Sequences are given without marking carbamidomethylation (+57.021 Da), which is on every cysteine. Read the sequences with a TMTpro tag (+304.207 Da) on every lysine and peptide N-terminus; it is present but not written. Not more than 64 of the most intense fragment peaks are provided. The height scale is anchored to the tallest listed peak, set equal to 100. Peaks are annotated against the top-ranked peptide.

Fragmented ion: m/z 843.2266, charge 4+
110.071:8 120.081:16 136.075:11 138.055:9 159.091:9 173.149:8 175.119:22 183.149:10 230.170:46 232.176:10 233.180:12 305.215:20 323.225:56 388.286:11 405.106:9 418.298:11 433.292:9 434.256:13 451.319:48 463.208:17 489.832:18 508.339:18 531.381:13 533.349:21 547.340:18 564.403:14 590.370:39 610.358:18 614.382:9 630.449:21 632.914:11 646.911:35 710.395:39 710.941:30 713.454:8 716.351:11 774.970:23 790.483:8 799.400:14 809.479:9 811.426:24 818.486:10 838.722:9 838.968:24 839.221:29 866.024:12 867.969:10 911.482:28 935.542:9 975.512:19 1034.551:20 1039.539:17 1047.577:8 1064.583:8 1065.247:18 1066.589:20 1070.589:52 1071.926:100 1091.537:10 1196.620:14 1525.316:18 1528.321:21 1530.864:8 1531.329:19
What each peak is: 451.32 -> y1 +K, 564.40 -> y2 +L, 935.54 -> y6, 610.36 -> y8(2+) +QR, 710.40 -> y10(2+) +AE, 811.43 -> y12(2+) +SD, 867.97 -> y13(2+) +I, 911.48 -> y14(2+) +S, 975.51 -> y15(2+) +Q, 1039.54 -> y16(2+) +Q, 1196.62 -> y19(2+) +SNL, 433.29 -> b2(2+) +KQ, 489.83 -> b3(2+) +I, 533.35 -> b4(2+) +S, 590.37 -> b5(2+) +N, 646.91 -> b6(2+) +L, 710.94 -> b7(2+) +Q, 774.97 -> b8(2+) +Q, 818.49 -> b9(2+) +S, 809.48 -> b9-18(2+), 866.02 -> b10-18(2+), 838.72 -> prec-18(4+), 838.97 -> prec-17(4+), 305.22 -> cleaved tag, 839.22 -> prec-17(4+) isotope
Candidate: KQISNLQQSISDAEQRGENALK
Estimated confidence: secure, 99%
Modified residues: only the fixed ones
Formula: C125[13C]21H248N36[15N]6O47
Intensity explained: 43%
Bond coverage: 14 of 21
Protein: Keratin, type II cytoskeletal 1 (KRT1, P04264)
Protein positions: 417-438
Residues the ladder does not order: K1-Q2, S11-D12, A13-E14, Q15-R16, G17-A20

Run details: The sample was prepared from Homo sapiens. Enzyme used for proteolysis: trypsin. Mass spectrometer Orbitrap Exploris 480, fragmentation HCD.